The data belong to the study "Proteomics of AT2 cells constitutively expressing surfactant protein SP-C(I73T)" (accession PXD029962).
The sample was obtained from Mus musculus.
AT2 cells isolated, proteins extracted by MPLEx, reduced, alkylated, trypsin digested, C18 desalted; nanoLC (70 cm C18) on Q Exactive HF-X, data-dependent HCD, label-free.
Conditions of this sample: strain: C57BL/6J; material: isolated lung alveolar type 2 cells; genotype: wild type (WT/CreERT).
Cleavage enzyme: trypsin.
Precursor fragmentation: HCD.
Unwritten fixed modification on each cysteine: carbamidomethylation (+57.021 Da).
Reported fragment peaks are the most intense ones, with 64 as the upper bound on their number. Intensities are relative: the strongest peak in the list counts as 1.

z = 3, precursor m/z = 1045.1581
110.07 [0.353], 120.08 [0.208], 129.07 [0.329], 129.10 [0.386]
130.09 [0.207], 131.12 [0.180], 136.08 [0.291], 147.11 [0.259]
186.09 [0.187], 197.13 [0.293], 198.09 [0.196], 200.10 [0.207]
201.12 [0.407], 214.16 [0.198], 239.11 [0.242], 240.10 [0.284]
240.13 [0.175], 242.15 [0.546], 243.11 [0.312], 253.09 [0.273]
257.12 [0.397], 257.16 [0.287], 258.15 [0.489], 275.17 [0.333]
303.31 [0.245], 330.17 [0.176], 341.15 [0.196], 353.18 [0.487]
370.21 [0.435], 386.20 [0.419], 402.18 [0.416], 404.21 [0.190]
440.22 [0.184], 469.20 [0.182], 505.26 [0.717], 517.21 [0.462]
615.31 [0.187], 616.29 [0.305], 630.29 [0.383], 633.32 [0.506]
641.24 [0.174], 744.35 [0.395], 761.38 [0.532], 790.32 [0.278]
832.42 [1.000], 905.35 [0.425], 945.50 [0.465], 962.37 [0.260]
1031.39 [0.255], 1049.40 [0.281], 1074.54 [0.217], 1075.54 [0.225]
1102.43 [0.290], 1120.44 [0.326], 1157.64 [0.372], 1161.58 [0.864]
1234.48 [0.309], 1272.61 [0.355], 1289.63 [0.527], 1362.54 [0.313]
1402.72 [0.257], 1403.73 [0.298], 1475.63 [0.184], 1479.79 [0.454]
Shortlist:
* TYHDLCDGSANQLQQLQSELAQQTEQK: very high, 99%
Modified residues: only the fixed ones
Formula: C129H205N39O50S
Explained intensity: 79%
Protein match: Microtubule-actin cross-linking factor 1, isoforms 1/2/3/4 (Macf1, Q9QXZ0)
Precursor neutral mass: 3132.452 Da
What each peak is: 832.42 [y7]; 1161.58 [y10]; 505.26 [y4]; 242.15 [internal-QL]; 761.38 [y6]; 1289.63 [y11]; 633.32 [y5]; 258.15 [y2-NH3]; 945.50 [y8]; 517.21 [b4]; 370.21 [internal-QLQ]; 905.35 [b7]; 386.20 [y3-H2O]; 402.18 [b3]; 257.12 [internal-QQ]; 744.35 [y6-NH3]; 129.10 [y1-H2O]; 630.29 [b5]; 1272.61 [y11-NH3]; 110.07 [immonium H]; 275.17 [y2]; 1120.44 [b10]; 1362.54 [b12]; 243.11 [internal-NQ]; 1234.48 [b11]; 616.29 [y5-NH3]; 1403.73 [y12 13C]; 136.08 [immonium Y]; 1102.43 [b10-H2O]; 257.16 [y2-H2O]; 1049.40 [b9]; 790.32 [b6]; 253.09 [internal-HD]; 962.37 [b8]; 147.11 [y1]; 1402.72 [y12]; 1031.39 [b9-H2O]; 1075.54 [y9 13C]; 1074.54 [y9]; 130.09 [y1-NH3]; 200.10 [internal-AQ]; 214.16 [internal-QL-CO]; 404.21 [y3]; 186.09 [internal-AN]; 615.31 [y5-H2O]; 1475.63 [b13]; 330.17 [internal-SEL]